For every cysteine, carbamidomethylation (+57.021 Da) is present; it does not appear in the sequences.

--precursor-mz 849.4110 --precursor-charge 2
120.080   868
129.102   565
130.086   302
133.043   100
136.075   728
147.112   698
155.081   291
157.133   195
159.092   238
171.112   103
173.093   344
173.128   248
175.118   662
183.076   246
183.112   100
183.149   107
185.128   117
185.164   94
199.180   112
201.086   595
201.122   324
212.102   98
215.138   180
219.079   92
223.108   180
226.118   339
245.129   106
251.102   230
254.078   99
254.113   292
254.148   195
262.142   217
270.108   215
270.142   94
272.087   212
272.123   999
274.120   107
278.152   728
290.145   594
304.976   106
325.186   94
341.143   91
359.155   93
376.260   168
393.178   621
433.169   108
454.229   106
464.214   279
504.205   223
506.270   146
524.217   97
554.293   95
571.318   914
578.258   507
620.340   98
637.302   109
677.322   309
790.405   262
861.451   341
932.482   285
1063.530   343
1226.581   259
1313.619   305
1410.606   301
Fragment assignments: 147.112: y1; 278.152: y2; 393.178: y3; 464.214: y4; 578.258: y5; 677.322: y6; 790.405: y7; 861.451: y8; 932.482: y9; 1063.530: y10; 1226.581: y11; 1313.619: y12; 201.086: b2; 272.123: b3; 129.102: y1-H2O; 130.086: y1-NH3; 183.076: b2-H2O; 254.113: b3-H2O; 454.229: b5-H2O; 173.093: a2; 157.133: internal AL-CO; 173.128: internal LS-CO; 183.112: internal LS-H2O; 185.128: internal AL; 201.122: internal LS; 223.108: internal SY-CO; 251.102: internal SY; 274.120: internal MAA; 136.075: Imm-Y
Potential peptides:
  EAALSYMAALVNAN(+0.98)MK (prob. 99%)
Modifications: deamidation on N14
Chemical formula: C73H120N18O24S2
Calculated monoisotopic mass: 1696.8164 Da
Precursor error: -5.3 ppm
Explained intensity: 58%
Bond coverage: 14 of 15

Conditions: Organism: Mus musculus. Sample conditions: material: male germ cells; fraction: fraction 3. enzyme=trypsin. Instrument and fragmentation method: Q Exactive HF, HCD.